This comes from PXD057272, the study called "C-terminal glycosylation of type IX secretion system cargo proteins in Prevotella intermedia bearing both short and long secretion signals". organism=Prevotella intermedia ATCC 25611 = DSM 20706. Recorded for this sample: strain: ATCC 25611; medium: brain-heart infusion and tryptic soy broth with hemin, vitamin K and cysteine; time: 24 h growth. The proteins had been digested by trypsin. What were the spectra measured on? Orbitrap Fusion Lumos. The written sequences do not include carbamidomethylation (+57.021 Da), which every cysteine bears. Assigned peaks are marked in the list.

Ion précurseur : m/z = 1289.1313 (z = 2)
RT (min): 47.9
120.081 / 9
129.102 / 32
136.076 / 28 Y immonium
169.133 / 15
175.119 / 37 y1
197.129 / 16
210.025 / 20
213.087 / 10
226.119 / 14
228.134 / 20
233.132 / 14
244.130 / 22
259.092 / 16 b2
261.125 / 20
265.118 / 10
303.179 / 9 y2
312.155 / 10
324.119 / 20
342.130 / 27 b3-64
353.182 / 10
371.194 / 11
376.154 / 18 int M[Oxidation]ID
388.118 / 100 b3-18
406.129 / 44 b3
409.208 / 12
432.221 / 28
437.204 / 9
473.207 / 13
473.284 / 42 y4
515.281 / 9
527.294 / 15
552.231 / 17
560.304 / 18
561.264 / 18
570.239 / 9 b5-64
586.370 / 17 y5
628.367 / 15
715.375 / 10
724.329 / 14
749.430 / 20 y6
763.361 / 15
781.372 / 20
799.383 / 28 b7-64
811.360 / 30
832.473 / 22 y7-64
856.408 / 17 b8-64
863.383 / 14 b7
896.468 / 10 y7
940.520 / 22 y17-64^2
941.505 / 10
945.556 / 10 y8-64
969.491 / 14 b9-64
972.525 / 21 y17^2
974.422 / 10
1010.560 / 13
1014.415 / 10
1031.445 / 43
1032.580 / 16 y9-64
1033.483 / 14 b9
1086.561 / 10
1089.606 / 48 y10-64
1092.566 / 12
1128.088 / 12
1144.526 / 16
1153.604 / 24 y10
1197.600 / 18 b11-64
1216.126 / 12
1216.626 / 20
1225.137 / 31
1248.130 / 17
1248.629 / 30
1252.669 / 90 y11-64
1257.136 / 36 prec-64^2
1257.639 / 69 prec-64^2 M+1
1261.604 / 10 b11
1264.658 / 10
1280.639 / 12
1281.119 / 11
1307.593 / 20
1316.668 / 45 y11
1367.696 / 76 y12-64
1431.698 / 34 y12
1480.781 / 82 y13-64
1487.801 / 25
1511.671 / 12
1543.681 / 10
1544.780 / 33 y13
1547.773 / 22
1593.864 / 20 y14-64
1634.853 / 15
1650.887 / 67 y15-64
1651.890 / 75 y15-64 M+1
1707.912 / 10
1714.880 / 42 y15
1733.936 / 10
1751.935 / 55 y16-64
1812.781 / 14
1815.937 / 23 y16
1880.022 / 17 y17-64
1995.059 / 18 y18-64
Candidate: EEM[Oxidation]IDKTGIIDYGSLM[Oxidation]YLGLQR
Certainty: near certain
Modifications: oxidation on M3 and oxidation on M16
Elemental formula: C112H181N27O38S2
Calculated monoisotopic mass: 2576.2502 Da
Error: -0.8 ppm
Intensity explained: 61%
Backbone bonds with an ion: 15 of 21
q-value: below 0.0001
Order not shown by the fragments: I4-D5, G8-I9, G13-L15, G19-L20
Likely interfering peptide: LSSTYTIDGEGFYIGYSYEGNNK [z=2] - 432.221 y4, 561.264 y5, 724.329 y6, 811.360 y7, 974.422 y8, 1031.445 y9, 1144.526 y10, 1307.593 y11, 1812.781 y16